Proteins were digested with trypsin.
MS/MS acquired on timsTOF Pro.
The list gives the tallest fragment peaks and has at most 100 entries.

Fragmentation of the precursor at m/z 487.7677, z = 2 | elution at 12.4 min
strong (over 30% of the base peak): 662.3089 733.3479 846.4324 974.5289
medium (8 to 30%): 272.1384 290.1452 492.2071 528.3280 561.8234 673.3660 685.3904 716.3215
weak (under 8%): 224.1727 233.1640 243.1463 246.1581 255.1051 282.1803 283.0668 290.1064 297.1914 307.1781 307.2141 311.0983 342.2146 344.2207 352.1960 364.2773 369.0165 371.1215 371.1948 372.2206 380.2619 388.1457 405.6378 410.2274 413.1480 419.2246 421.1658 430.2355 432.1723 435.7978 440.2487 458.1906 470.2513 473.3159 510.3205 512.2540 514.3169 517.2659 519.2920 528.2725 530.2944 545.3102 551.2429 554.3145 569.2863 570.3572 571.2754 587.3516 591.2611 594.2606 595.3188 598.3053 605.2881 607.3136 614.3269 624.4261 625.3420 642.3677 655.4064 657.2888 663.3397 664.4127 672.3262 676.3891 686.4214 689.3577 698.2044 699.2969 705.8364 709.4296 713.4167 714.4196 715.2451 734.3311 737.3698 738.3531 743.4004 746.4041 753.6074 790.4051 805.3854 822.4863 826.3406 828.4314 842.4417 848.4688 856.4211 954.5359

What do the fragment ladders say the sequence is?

The neutral mass calculated from the precursor m/z 487.7677 and charge 2+ is 973.521 Da.

y series, reading in from the C-terminus, initial value water plus a proton (19.018):
y2 290.1452: +271.1274 = possibly D + R (order not shown)
y4 492.2071: +202.0619 = possibly A + M, or D + S (order not shown)
y5 605.2881: +113.0810 = L/I
y6 662.3089: +57.0208 = G
y7 733.3479: +71.0390 = A
y8 846.4324: +113.0845 = L/I
From the final y ion to the whole peptide (MH+): 128.10 = K

Take a proton (1.007) as the start and read the b series from the N-terminus:
b? 570.3572: +569.3499 = residues left unassigned
b? 685.3904: +115.0332 = D
Delta mass, final b ion to full peptide (MH+ minus water): 271.13 = possibly D + R (order not shown)

Given the precursor mass, the b ion at 570.3572 and the y ion at 492.2071 break bonds that are 87.03 apart: S

Reading, N- to C-terminus: KLAGLSD[271.1274 Da] (unresolved stretches are given as masses). L is written for L/I.

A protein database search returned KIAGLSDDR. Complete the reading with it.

Gap 271.1274 -> DR (271.128)
Whole peptide: calculated 973.519 Da, measured 973.521.

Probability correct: 99%
Annotated peaks: 290.15 y2 +DR; 492.21 y4 +SD; 605.29 y5 +L; 662.31 y6 +G; 733.35 y7 +A; 846.43 y8 +I; 570.36 b6; 685.39 b7 +D; 272.14 y2-H2O; 388.15 y3-NH3; 716.32 y7-NH3; 828.43 y8-H2O; 224.17 b2-H2O; 233.16 b5-H2O²⁺; 974.53 parent
Likely interfering peptide: NKVPALQANPQKR/3 at m/z 488.62, with 243.15 b2; 342.21 b3; 528.33 y4; 642.37 y5; 822.49 b8